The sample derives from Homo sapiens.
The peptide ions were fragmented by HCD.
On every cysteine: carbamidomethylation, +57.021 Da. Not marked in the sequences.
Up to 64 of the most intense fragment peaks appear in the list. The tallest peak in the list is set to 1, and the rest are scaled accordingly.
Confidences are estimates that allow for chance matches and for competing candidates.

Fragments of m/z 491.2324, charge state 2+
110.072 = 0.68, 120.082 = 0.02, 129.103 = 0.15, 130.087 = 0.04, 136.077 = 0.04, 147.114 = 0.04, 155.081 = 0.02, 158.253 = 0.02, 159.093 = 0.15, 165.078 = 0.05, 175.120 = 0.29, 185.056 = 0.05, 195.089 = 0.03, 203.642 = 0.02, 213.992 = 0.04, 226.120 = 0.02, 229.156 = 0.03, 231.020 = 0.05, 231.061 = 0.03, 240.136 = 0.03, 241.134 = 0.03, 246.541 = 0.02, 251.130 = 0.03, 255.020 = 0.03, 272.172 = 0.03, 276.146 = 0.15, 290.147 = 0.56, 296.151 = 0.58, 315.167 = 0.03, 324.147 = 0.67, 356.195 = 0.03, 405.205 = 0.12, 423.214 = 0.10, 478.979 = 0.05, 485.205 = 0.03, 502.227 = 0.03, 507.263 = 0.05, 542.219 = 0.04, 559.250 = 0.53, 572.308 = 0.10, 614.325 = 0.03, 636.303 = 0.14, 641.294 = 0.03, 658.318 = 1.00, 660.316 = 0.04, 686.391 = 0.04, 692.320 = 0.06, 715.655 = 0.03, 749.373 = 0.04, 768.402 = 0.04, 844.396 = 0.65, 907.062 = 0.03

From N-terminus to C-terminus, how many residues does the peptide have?
The peptide has 8 residues.

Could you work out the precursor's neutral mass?
980.450 Da = 2 × (m/z − 1.00728).

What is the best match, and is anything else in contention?
HWVGPDDR [very strong]

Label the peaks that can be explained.
ion	m/z
y6+	658.32
imm(H)	110.07
b2+	324.15
y7+	844.40
a2+	296.15
y2+	290.15
y5+	559.25
y1+	175.12
imm(W)	159.09
b3-H2O+	405.21
b3+	423.21
b6+	692.32
y5-NH3+	542.22
y4+	502.23
y4-NH3+	485.21
y6-NH3+	641.29
DD internal	231.06
GP internal	155.08

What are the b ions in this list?
b2, b3 and b6.

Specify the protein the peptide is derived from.
Leucine-rich repeat and fibronectin type-III domain-containing protein 4 (LRFN4, Q6PJG9), residues 313 to 320.

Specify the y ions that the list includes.
y1, y2, y4, y5, y6 and y7.

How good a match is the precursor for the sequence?
m/z calculated: 491.2305. Resulting error: +3.9 ppm.